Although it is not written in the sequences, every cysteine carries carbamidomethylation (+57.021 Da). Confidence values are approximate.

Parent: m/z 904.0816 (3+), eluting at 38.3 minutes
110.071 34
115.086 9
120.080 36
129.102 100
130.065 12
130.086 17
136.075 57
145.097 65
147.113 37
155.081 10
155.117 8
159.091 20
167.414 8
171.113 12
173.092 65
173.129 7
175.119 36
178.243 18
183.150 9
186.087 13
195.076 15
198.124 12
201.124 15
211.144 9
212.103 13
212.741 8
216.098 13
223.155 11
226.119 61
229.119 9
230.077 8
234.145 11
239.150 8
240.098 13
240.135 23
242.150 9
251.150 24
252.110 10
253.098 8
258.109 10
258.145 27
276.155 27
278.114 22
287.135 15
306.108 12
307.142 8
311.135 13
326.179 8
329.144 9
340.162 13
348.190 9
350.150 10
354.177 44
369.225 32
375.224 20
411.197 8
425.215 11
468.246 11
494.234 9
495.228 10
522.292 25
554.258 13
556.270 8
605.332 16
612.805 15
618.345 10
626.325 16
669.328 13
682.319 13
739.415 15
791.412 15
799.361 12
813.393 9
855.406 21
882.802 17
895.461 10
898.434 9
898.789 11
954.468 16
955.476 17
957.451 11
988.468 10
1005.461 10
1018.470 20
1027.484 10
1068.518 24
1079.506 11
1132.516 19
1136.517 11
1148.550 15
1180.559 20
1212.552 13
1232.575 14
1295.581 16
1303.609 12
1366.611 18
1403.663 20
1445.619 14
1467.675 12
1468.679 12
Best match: TANPQQAEQM[+15.9949]KTAYNYWM[+15.9949]FVEK
Confidence in the match: near certain, 99%
Could also be: none
PTMs: oxidation on M10 and oxidation on M18; Formula: C120H176N30O38S2; Calculated monoisotopic mass: 2709.2203 Da; Backbone bonds with an ion: 12 of 21; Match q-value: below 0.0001; Measured neutral mass: 2709.223 Da; Stretches of unproven order: T1-A2, P4-T12
Peak labels:
120.080,imm(F)
129.102,y1-18
130.086,y1-17
136.075,imm(Y)
145.097,a2
147.113,y1
155.081,b2-18
159.091,imm(W)
173.092,b2
258.145,y2-18
276.155,y2
287.135,b3
311.135,int QAE-18
329.144,int QAE
340.162,int NPQ
354.177,int PQQ
375.224,y3
411.197,int ANPQ
425.215,int PQQA
494.234,b5-18
522.292,y4
554.258,int PQQAE
605.332,y5-64
669.328,y5
682.319,int PQQAEQ
791.412,y6-64
855.406,y6
954.468,y7-64
955.476,y7-64+i
1018.470,y7
1068.518,y8-64
1132.516,y8
1180.559,y19-64^2
1212.552,y19^2
1295.581,y9
1366.611,y10
1403.663,y11-64

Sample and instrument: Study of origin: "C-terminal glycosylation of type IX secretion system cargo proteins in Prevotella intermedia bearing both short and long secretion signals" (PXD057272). The sample was prepared from Prevotella intermedia ATCC 25611 = DSM 20706. Recorded for this sample: strain: ATCC 25611; medium: brain-heart infusion and tryptic soy broth with hemin, vitamin K and cysteine; time: 24 h growth. The peptides result from digestion with trypsin. Which instrument? Orbitrap Fusion Lumos.